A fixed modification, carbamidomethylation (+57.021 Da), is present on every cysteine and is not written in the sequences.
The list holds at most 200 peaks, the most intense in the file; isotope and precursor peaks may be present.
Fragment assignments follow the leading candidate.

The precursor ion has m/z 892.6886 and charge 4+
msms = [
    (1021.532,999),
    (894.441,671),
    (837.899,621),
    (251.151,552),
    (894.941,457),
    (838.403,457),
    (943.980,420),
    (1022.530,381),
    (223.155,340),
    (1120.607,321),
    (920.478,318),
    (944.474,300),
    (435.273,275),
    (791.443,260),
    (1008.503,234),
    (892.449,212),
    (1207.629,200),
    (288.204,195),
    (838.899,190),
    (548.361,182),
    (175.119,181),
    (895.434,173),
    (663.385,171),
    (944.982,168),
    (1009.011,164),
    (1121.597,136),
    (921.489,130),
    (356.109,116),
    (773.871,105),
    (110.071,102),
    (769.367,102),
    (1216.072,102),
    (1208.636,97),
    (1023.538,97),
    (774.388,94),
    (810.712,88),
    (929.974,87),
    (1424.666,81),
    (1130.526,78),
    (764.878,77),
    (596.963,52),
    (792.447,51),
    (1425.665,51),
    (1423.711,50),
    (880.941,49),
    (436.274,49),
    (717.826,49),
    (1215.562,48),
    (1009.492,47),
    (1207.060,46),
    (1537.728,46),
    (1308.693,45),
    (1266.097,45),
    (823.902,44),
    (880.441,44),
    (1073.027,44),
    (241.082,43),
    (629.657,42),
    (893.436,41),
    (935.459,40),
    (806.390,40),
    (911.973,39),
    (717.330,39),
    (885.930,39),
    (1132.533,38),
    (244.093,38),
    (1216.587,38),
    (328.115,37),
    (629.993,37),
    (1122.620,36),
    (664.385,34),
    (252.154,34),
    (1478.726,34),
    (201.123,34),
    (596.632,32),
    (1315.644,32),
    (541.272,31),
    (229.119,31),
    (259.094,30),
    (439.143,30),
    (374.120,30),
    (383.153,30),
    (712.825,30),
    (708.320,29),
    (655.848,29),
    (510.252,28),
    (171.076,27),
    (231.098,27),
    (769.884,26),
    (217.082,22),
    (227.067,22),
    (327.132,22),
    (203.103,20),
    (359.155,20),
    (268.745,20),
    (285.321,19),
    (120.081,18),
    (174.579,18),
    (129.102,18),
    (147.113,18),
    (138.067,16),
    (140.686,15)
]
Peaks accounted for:
175.12 → y1 +R
288.20 → y2 +L
435.27 → y3 +F
548.36 → y4 +L
663.39 → y5 +D
791.44 → y6 +Q
920.48 → y7 +E
1021.53 → y8 +T
1120.61 → y9 +V
1207.63 → y10 +S
1308.69 → y11 +T
1423.71 → y12 +D
1315.64 → y22²⁺
251.15 → b2 +HL
717.33 → b12²⁺
773.87 → b13²⁺ +L
837.90 → b14²⁺ +Q
894.44 → b15²⁺ +L
596.63 → b15³⁺
943.98 → b16²⁺ +V
629.66 → b16³⁺
1008.50 → b17²⁺ +E
1073.03 → b18²⁺ +E
1130.53 → b19²⁺ +D
774.39 → b7-NH3
708.32 → b12-H2O²⁺
764.88 → b13-H2O²⁺
885.93 → b15-NH3²⁺
935.46 → b16-NH3²⁺
1215.56 → b21-H2O²⁺
1216.07 → b21-NH3²⁺
223.16 → a2
201.12 → internal SL
203.10 → internal TE-CO
217.08 → internal DT
229.12 → internal VE
231.10 → internal TE
241.08 → internal EE-H2O
244.09 → internal NE
259.09 → internal EE
356.11 → internal EED-H2O
359.16 → internal TEQ
374.12 → internal EED
110.07 → Imm-H
120.08 → Imm-F
252.15 → b2 M+1
436.27 → y3 M+1
596.96 → b15³⁺ M+1
629.99 → b16³⁺ M+1
664.39 → y5 M+1
717.83 → b12²⁺ M+1
792.45 → y6 M+1
838.40 → b14²⁺ M+1
838.90 → b14²⁺ M+2
894.94 → b15²⁺ M+1
921.49 → y7 M+1
944.47 → b16²⁺ M+1
944.98 → b16²⁺ M+2
1009.01 → b17²⁺ M+1
1022.53 → y8 M+1
1023.54 → y8 M+2
1208.64 → y10 M+1
Suggested sequence: HLPSLNEM[Oxidation]EHQTLQLVEEDTSVTEQDLFLR
ID confidence: high
PTMs: oxidation on M8
Elemental formula: C153H243N41O55S
Monoisotopic mass: 3566.7199 Da
Share of listed intensity explained: 84%
Source protein: N(6)-adenine-specific methyltransferase METTL4 (METTL4, Q8N3J2)
Residues: 207-236
Taxon: Homo sapiens
Measured neutral mass: 3566.725 Da
Order taken from the database: H1-L2, P3-M8, E9-T12

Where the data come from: Taxon: Homo sapiens. The digesting enzyme was trypsin. Frag. method: HCD.